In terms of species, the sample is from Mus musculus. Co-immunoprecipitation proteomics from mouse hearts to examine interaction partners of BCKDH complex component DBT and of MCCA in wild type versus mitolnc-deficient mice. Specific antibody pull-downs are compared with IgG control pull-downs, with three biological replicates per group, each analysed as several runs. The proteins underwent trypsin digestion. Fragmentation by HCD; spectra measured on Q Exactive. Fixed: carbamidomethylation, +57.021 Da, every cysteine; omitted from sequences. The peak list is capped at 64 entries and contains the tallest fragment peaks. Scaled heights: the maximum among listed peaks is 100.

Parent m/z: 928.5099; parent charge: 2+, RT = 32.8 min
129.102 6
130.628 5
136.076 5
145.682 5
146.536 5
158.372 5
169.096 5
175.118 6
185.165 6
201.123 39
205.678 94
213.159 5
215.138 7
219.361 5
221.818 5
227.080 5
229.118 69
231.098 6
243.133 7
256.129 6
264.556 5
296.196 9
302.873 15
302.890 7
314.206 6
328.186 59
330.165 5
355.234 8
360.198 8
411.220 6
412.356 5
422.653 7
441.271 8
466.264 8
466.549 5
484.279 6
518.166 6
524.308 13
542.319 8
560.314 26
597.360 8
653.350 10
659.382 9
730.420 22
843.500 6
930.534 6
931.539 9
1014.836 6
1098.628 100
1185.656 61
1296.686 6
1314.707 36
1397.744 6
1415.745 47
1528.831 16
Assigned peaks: 175.12 (y1+ +R), 360.20 (y3+ +GQ), 560.31 (y5+ +SL), 659.38 (y6+ +V), 730.42 (y7+ +A), 843.50 (y8+ +L), 930.53 (y9+ +S), 1098.63 (y11+ +PA), 1185.66 (y12+ +S), 1314.71 (y13+ +Q[Deamidated]), 1415.75 (y14+ +T), 1528.83 (y15+ +L), 229.12 (b2+ +DI), 328.19 (b3+ +V), 441.27 (b4+ +L), 542.32 (b5+ +T), 1397.74 (y14-H2O+), 524.31 (b5-H2O+), 653.35 (b6-H2O+), 201.12 (a2+), 169.10 (int. PA), 185.17 (int. IV-CO), 213.16 (int. IV), 215.14 (int. LT), 231.10 (int. TQ[Deamidated]), 256.13 (int. SPA), 296.20 (int. VLT-H2O), 314.21 (int. VLT)
Likeliest peptide: DIVLTQ[Deamidated]SPASLAVSLGQR
Reliability: 99%
Mods: deamidation on Q6
Theoretical neutral mass: 1855.0051 Da
Error: +0.1 ppm
Intensity explained: 70%
Precursor neutral mass: 1855.005 Da
Order not shown by the fragments: D1-I2, P8-A9, S14-L15, G16-Q17